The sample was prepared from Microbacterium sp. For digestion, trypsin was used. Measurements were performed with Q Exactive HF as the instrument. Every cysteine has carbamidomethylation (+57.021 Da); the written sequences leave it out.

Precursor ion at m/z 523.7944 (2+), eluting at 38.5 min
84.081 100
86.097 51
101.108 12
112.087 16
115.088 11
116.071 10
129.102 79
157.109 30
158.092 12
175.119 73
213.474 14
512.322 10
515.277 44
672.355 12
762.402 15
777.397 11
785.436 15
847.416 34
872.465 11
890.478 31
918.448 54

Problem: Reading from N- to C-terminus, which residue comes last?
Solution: R (arginine).

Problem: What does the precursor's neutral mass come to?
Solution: Subtract 1.00728 from the m/z and multiply the result by 2: 1045.574 Da.

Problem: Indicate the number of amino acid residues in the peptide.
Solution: Residues: 8.

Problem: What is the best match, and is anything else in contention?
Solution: RLIECLSR, 99%

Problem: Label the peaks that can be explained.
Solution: y1 175.119, immonium L/I 86.097, parent-NH3++ 515.277, y7 890.478, y1-H2O 157.109, immonium R-NH3 112.087, b6 785.436, y1-NH3 158.092, b5 672.355, y6 777.397, b7 872.465, b4 512.322

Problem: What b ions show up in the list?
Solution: b4, b5, b6 and b7.

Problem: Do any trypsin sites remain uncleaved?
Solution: It contains 1, located after R1.

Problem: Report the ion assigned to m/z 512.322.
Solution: m/z 512.322 is due to b4, that is, the first 4 residues (RLIE), charge 1+.

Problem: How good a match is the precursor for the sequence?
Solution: The deviation from the calculated m/z of 523.7924 is +3.8 ppm.